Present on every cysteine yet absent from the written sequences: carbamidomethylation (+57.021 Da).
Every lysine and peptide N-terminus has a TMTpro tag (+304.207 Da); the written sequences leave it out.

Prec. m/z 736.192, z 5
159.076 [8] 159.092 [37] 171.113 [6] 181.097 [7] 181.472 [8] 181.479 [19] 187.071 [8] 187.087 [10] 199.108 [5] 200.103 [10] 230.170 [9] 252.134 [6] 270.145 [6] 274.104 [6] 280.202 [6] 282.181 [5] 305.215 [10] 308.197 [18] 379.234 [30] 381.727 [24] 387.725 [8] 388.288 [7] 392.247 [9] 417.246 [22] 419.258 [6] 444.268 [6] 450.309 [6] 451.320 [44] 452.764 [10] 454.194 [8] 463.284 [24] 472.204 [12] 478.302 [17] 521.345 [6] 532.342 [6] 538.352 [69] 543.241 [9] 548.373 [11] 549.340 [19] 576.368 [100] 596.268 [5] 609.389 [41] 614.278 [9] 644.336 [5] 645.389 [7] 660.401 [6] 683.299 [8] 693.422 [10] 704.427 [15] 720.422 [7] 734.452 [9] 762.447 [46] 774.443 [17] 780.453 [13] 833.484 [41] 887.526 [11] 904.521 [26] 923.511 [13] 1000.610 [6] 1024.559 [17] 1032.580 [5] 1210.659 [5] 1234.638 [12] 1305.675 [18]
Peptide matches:
1) SALWAAQSDAPPLAVAPTASDAASVTGEQASK	fairly confident
Mods: only the fixed ones
Formula: C148[13C]14H260N38[15N]4O54
Bond coverage: 15 of 31
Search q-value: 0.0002
Source protein: Ankyrin-2 (Ank2, Q8C8R3)
Protein's organism: Mus musculus
Order taken from the database: S8-D9, P11-A23, S24-V25, G27-Q29
Matched peaks: 159.076: int. AS | 159.092: imm(W) | 171.113: int. AV | 181.097: int. PT-H2O | 187.071: int. DA | 199.108: int. PT | 200.103: int. AQ | 252.134: int. APT-H2O | 270.145: int. APT | 274.104: int. SDA | 282.181: int. PLA | 305.215: whole tag | 308.197: int. PPL | 379.234: int. APPL | 392.247: b1 | 451.320: y1 | 463.284: b2 | 472.204: int. PTASD | 478.302: int. PPLAV | 538.352: y2 | 543.241: int. PTASDA | 548.373: a3 | 549.340: int. PPLAVA | 576.368: b3 | 609.389: y3 | 720.422: y4-NH3 | 734.452: a4 | 762.447: b4 | 833.484: b5 | 904.521: b6 | 923.511: y6 | 1024.559: y7 | 1032.580: b7 | 1210.659: y9 | 1234.638: b9 | 1305.675: b10

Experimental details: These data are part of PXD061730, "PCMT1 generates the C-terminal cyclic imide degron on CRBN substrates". The study's record names Homo sapiens and Mus musculus. Conditions of this sample: run type: fraction series; material: hippocampus; tmt channels: wild type and Crbn knockout mice (4 each); fraction: 10. The digesting enzyme was trypsin. Run on Orbitrap Eclipse, fragmented with HCD.